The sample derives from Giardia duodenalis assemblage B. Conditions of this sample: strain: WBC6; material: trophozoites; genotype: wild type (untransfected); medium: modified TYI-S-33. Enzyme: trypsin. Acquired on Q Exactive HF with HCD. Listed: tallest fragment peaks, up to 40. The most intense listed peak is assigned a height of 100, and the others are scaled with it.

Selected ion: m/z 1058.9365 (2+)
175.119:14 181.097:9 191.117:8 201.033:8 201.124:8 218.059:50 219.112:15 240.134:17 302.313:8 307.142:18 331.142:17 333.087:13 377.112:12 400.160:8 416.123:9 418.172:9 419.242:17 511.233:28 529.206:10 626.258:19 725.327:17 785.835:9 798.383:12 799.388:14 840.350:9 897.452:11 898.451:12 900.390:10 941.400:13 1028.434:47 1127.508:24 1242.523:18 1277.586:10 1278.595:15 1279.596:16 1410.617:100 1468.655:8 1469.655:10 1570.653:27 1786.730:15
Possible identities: {"GC[+57.0215]ISEC[+57.0215]PADVSTDVDGFC[+57.0215]K": 0.99}
Matched intensity: 66%
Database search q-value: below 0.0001
Precursor neutral mass: 2115.858 Da
Residues the ladder does not order: G1-C2, P7-A8, G16-F17, C18-K19
Marked peaks: y13+ = 1410.62, b2+ = 218.06, y9+ = 1028.43, y4+ = 511.23, y14+ = 1570.65, y10+ = 1127.51, y5+ = 626.26, y2+ = 307.14, y11+ = 1242.52, y6+ = 725.33, b3+ = 331.14, y16+ = 1786.73, y8+ = 941.40, internal SEC[+57.0215] = 377.11, b5-H2O+ = 529.21, b4+ = 418.17, y7+ = 840.35, y14++ = 785.84, b4-H2O+ = 400.16, internal IS = 201.12